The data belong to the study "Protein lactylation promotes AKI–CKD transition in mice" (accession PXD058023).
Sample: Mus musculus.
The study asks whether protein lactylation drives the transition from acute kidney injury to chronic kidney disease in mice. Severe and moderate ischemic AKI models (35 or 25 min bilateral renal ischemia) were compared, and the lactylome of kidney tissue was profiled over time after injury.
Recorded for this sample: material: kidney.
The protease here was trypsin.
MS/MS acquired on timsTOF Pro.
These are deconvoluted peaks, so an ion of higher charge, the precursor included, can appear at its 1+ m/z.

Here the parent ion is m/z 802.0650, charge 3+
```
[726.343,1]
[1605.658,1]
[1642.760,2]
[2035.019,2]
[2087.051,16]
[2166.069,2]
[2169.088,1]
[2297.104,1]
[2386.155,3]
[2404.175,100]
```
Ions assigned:
mz,ion
2035.019,y16
2166.069,y17 +M
726.343,b12-H2O²⁺
2404.175,prec
Suggested sequence: THMQNIK[hydroxyisobutyryl]DITSNIHFEAYR
Estimated confidence: unlikely